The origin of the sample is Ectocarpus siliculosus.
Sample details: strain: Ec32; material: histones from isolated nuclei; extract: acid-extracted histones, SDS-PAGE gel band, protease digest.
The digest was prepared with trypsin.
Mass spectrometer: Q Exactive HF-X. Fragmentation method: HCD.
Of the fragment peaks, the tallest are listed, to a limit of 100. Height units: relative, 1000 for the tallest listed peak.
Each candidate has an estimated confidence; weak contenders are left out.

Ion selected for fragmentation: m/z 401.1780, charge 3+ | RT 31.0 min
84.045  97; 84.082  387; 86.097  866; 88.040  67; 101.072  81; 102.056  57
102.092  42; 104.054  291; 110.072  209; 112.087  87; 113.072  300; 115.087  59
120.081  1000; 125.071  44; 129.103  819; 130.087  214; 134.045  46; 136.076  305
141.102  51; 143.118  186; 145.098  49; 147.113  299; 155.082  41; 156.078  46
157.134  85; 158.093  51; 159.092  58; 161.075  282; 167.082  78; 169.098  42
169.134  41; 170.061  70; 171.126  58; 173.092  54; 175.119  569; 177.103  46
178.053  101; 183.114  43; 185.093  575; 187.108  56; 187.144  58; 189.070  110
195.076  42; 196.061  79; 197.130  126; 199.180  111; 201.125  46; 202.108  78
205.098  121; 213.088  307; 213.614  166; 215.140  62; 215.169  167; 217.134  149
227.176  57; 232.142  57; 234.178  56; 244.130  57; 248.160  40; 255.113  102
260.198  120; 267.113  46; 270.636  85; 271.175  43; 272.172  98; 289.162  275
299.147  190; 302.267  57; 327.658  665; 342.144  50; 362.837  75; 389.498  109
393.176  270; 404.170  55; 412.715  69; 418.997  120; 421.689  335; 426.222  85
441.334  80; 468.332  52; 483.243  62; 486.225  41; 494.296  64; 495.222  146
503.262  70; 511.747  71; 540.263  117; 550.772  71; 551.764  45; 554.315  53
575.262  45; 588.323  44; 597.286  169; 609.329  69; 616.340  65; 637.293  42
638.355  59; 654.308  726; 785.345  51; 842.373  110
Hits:
1. DPFGMGGGGHGGR 0.99
Modified residues: none | Calculated mass: 1200.5094 Da | Error: +2.3 ppm | Matched intensity: 50% | Bonds covered: 12 of 12
Peak annotations:
175.12	y1
232.14	y2
289.16	y3
426.22	y4
213.61	y4^2
483.24	y5
540.26	y6
270.64	y6^2
597.29	y7
299.15	y7^2
654.31	y8
327.66	y8^2
785.35	y9
393.18	y9^2
842.37	y10
421.69	y10^2
495.22	y11^2
362.84	y12^3
213.09	b2
158.09	y1-NH3
195.08	b2-H2O
342.14	b3-H2O
88.04	a1
185.09	a2
161.08	int GM-CO
177.10	int FG-CO
189.07	int GM
205.10	int FG
104.05	M immonium
110.07	H immonium
112.09	R-NH3 immonium
120.08	F immonium